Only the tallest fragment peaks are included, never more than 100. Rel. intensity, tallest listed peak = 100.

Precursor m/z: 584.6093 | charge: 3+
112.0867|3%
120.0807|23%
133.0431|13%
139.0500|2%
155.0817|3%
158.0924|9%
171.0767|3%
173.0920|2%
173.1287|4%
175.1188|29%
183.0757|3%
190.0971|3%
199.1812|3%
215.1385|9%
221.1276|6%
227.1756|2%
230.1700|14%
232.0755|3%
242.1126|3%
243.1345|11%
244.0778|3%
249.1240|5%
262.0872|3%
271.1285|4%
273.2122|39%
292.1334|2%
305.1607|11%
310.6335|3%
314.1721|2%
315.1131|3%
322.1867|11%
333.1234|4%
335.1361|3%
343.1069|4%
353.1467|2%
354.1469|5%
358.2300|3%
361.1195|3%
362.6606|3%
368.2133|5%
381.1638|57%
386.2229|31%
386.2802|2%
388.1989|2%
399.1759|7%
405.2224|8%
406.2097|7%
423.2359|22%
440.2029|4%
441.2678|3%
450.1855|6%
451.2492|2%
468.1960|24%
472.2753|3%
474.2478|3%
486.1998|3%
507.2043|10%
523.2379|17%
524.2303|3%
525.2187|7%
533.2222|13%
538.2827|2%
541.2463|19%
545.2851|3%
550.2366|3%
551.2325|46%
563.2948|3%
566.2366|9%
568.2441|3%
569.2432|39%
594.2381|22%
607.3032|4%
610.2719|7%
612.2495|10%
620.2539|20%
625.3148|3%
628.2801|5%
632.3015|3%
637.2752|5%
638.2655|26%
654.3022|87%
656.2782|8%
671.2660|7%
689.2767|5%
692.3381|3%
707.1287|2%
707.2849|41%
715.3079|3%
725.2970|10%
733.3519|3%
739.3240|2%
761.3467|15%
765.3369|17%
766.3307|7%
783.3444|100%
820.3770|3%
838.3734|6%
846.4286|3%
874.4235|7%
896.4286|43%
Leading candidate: [TMT6plex]-C[Trioxidation]STSSLLEAC[Carbamidomethyl]TFR
Reliability: very likely
Mods: a TMT 6/10/11-plex tag on the N-terminus, trioxidation on C1 and carbamidomethylation on C10 | Elemental formula: C68[13C]4H119N18[15N]O27S2 | Theoretical neutral mass: 1750.8069 Da | Intensity explained: 65% | Bond coverage: 11 of 12 | Protein match: Serotransferrin (TF, P02787) | Location: 684-696 | Precursor neutral mass: 1750.806 Da
Fragment ions:
112.0867 → imm(R-NH3)
120.0807 → imm(F)
133.0431 → imm(C(cam))
158.0924 → y1-NH3
175.1188 → y1
199.1812 → int LL-CO
215.1385 → int LE-CO
221.1276 → int TF-CO
227.1756 → int LL
230.1700 → whole tag
232.0755 → int AC[Carbamidomethyl]
243.1345 → int LE
249.1240 → int TF
262.0872 → int C[Carbamidomethyl]T
292.1334 → y4²⁺
305.1607 → y2-NH3
314.1721 → int LEA
315.1131 → int AC[Carbamidomethyl]T-H2O
322.1867 → y2
333.1234 → int AC[Carbamidomethyl]T
343.1069 → int EAC[Carbamidomethyl]-H2O
361.1195 → int EAC[Carbamidomethyl]
381.1638 → b1
405.2224 → y3-H2O
406.2097 → y3-NH3
423.2359 → y3
440.2029 → a2
450.1855 → b2-H2O
468.1960 → b2
541.2463 → a3
551.2325 → b3-H2O
566.2366 → y4-NH3
569.2432 → b3
628.2801 → a4
637.2752 → y5-NH3
638.2655 → b4-H2O
654.3022 → y5
656.2782 → b4
725.2970 → b5-H2O
765.3369 → y6-H2O
783.3444 → y6
838.3734 → b6-H2O
896.4286 → y7

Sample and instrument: The analysed material came from Homo sapiens. Experimental condition: material: vitreous humor. The proteins underwent trypsin digestion. Data were collected with HCD fragmentation on Orbitrap Exploris 480.